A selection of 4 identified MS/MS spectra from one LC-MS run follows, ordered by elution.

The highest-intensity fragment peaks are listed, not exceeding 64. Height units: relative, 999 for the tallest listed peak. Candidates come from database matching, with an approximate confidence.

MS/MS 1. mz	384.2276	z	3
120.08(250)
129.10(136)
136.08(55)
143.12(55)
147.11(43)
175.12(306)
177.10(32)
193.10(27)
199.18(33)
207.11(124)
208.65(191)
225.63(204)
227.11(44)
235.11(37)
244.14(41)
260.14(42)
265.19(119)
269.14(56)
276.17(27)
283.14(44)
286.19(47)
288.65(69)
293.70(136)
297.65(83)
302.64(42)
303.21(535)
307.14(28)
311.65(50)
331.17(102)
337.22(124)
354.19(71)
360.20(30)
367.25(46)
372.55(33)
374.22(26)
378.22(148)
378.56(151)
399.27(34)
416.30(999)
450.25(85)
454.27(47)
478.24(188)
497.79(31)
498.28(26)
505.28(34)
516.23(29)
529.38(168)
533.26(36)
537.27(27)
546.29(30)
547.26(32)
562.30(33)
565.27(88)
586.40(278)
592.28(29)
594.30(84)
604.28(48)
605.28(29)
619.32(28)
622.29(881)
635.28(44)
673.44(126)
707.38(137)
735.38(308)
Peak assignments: 175.12 [y1], 303.21 [y2], 416.30 [y3], 208.65 [y3++], 529.38 [y4], 265.19 [y4++], 586.40 [y5], 293.70 [y5++], 673.44 [y6], 337.22 [y6++], 454.27 [y8++], 244.14 [b2], 331.17 [b3], 478.24 [b4], 565.27 [b5], 283.14 [b5++], 622.29 [b6], 311.65 [b6++], 735.38 [b7], 286.19 [y2-NH3], 399.27 [y3-NH3], 227.11 [b2-NH3], 547.26 [b5-H2O], 604.28 [b6-H2O], 302.64 [b6-H2O++], 450.25 [a4], 594.30 [a6], 707.38 [a7], 378.22 [precursor-H2O+++], 378.56 [precursor-NH3+++], 207.11 [int. SF-CO], 235.11 [int. SF], 120.08 [immonium F]
Ranking:
  SRSFSGLIKR, 99%
Monoisotopic mass: 1149.6618 Da
Matched intensity: 80%
Backbone bonds with an ion: 8 of 9
Neutral mass: 1149.661 Da

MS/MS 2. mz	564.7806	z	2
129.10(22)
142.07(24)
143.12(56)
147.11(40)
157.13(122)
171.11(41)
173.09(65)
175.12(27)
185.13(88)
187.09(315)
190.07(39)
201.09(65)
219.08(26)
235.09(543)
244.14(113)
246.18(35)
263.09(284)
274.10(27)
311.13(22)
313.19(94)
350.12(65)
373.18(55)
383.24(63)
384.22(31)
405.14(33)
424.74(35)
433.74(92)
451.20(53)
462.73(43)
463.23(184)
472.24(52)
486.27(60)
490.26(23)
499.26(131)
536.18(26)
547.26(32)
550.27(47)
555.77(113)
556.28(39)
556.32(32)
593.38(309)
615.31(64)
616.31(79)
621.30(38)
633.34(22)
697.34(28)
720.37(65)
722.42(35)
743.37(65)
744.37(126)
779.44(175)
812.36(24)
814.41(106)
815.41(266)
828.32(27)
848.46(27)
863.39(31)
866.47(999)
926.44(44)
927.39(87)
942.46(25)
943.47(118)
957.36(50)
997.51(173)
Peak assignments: 147.11 [y1], 246.18 [y2], 383.24 [y3], 593.38 [y5], 722.42 [y6], 779.44 [y7], 866.47 [y8], 433.74 [y8++], 997.51 [y9], 499.26 [y9++], 263.09 [b2], 350.12 [b3], 536.18 [b5], 129.10 [y1-H2O], 848.46 [y8-H2O], 424.74 [y8-H2O++], 490.26 [y9-H2O++], 235.09 [a2], 219.08 [int. MS], 274.10 [int. SGE], 405.14 [int. MSGE]
Ranking:
  MMSGEPLHVK, 99%
Monoisotopic mass: 1127.5467 Da
Matched intensity: 51%
Backbone bonds with an ion: 8 of 9
Neutral mass: 1127.547 Da

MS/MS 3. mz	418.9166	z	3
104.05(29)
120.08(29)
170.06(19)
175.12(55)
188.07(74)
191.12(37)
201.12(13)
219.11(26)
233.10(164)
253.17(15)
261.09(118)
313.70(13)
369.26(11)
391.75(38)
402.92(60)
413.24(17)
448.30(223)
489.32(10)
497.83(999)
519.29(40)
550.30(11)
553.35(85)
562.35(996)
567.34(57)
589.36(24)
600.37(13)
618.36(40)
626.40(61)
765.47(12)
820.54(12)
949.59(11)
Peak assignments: 175.12 [y1], 626.40 [y5], 313.70 [y5++], 391.75 [y6++], 448.30 [y7++], 497.83 [y8++], 562.35 [y9++], 261.09 [b2], 765.47 [y6-NH3], 489.32 [y8-NH3++], 553.35 [y9-H2O++], 233.10 [a2], 413.24 [precursor-NH3+++], 369.26 [int. VLR], 104.05 [immonium M]
Ranking:
  MEVLRPQLIR, 99%
Monoisotopic mass: 1253.7278 Da
Matched intensity: 85%
Backbone bonds with an ion: 6 of 9
Neutral mass: 1253.728 Da

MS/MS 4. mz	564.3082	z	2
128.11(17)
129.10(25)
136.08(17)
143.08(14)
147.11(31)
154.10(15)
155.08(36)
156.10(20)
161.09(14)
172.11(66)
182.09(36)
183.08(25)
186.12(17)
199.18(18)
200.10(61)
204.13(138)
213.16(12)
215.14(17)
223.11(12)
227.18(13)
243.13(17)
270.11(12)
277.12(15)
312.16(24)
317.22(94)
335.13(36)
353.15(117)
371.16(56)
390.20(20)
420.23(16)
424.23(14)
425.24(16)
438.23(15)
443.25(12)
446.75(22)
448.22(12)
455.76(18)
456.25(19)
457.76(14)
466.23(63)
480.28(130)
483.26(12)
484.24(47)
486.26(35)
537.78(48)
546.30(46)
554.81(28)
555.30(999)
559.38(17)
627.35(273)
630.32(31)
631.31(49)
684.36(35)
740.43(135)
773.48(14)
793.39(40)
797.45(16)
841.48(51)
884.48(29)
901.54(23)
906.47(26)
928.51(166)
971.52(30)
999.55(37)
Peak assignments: 147.11 [y1], 204.13 [y2], 317.22 [y3], 480.28 [y4], 627.35 [y5], 740.43 [y6], 841.48 [y7], 928.51 [y8], 999.55 [y9], 200.10 [b2], 129.10 [y1-H2O], 186.12 [y2-H2O], 455.76 [y8-H2O++], 456.25 [y8-NH3++], 182.09 [b2-H2O], 183.08 [b2-NH3], 270.11 [b3-NH3], 371.16 [b4-NH3], 483.26 [b5-H2O], 484.24 [b5-NH3], 630.32 [b6-H2O], 631.31 [b6-NH3], 793.39 [b7-H2O], 906.47 [b8-H2O], 172.11 [a2], 555.30 [precursor-H2O++], 215.14 [int. TL], 424.23 [int. LFY], 136.08 [immonium Y]
Ranking:
  QASTLFYLGK, 99%
Monoisotopic mass: 1126.6023 Da
Matched intensity: 75%
Backbone bonds with an ion: 9 of 9
Neutral mass: 1126.602 Da

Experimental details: Method used for fragmentation: HCD. Material: synthetic peptides.